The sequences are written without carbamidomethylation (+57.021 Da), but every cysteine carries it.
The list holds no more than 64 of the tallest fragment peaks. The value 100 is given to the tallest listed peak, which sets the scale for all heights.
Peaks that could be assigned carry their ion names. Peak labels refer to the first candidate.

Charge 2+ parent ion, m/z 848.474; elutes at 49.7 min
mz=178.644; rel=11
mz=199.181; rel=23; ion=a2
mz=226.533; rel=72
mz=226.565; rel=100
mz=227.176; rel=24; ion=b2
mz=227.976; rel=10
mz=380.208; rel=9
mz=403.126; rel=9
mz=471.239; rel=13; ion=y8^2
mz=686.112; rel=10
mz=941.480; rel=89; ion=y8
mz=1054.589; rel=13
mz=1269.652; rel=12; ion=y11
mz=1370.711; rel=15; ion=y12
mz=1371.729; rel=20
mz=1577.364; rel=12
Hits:
  LIVTNTLPQQENVAR (good, 90%)
Formula: C73H126N22O24
Calculated monoisotopic mass: 1694.9315 Da
Intensity explained: 40%
Bond coverage: 4 of 14
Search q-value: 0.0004
Protein: ribose-phosphate diphosphokinase (FOMPIDRAFT_1157498, S8EJD5)
Location: 272-286

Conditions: Biological source: Fomitopsis pinicola. The peptides result from digestion with trypsin. The instrument used was Orbitrap Exploris 480.